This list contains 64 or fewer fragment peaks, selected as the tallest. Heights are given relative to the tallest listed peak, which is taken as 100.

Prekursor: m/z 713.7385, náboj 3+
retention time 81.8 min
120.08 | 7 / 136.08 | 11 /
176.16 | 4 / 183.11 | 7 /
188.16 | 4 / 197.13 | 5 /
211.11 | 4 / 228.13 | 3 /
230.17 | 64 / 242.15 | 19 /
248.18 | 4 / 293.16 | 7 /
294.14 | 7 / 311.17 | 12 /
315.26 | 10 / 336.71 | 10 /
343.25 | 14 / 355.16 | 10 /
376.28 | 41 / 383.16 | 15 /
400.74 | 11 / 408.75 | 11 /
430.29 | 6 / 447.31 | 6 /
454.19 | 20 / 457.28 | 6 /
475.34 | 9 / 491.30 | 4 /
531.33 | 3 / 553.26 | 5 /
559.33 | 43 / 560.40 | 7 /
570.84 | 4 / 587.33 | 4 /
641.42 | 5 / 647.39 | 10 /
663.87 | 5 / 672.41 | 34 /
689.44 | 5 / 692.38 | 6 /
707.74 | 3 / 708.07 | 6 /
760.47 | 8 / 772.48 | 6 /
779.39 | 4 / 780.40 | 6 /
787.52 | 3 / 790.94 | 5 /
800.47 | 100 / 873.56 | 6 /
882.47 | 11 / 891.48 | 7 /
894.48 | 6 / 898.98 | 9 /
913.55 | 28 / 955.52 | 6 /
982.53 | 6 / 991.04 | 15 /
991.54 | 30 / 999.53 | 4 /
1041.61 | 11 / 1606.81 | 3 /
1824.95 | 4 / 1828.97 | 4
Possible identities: no reliable match
Measured neutral mass: 2138.194 Da

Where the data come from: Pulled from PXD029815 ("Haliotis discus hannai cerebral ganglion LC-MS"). This one is from Haliotis discus hannai. Experimental condition: run type: fraction series; material: cerebral ganglion; time of day: 00:00 (group D) and 12:00 (group L) mixed in TMT set. The proteins underwent trypsin digestion. The fragmentation method was HCD, and the measurements were made on LTQ FT.